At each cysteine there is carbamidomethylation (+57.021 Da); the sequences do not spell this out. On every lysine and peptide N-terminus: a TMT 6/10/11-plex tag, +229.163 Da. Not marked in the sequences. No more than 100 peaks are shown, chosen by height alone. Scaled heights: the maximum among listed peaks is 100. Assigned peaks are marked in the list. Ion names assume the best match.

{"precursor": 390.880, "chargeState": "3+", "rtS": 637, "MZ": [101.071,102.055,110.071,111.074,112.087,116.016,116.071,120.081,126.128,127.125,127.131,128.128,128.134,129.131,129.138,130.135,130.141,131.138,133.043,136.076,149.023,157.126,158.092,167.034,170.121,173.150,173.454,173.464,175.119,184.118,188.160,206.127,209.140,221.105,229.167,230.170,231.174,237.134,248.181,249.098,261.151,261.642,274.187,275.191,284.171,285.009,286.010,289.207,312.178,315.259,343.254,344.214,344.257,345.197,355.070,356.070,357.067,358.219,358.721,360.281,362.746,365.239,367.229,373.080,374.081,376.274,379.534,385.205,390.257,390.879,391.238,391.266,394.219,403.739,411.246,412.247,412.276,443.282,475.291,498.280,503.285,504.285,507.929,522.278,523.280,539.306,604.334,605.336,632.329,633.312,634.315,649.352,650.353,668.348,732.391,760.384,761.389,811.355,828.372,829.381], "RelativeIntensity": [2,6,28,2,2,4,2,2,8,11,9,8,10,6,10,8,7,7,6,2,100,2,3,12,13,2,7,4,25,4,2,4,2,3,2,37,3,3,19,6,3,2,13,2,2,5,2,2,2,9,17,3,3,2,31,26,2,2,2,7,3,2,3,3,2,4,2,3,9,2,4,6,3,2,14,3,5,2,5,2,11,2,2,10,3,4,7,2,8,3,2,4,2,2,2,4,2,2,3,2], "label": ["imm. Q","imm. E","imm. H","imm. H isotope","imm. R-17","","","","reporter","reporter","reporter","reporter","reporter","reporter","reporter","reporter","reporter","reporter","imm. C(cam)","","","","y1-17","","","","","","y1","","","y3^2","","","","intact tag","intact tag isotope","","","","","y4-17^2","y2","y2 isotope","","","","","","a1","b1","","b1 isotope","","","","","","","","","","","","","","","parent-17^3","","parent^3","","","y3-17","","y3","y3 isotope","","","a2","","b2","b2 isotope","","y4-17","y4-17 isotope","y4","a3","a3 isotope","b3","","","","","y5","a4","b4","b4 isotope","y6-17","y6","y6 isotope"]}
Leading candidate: ICEQHVR
Estimated probability: 0.99
Could also be: n/a
Monoisotopic mass: 1169.6178 Da | Bonds covered: 6 of 6 | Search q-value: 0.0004 | Taxon: Homo sapiens | Order not fixed by the main ion series: none

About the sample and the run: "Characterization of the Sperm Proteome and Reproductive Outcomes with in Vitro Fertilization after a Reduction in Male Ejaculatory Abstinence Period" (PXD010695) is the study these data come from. The specimen is from Homo sapiens. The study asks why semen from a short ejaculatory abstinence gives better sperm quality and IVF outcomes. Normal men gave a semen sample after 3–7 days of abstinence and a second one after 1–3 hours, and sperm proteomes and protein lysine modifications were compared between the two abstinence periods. The sample: material: sperm from semen; clinical group: normal. The digestion used trypsin. The mass spectrometer used was Orbitrap Fusion, with HCD as the fragmentation method.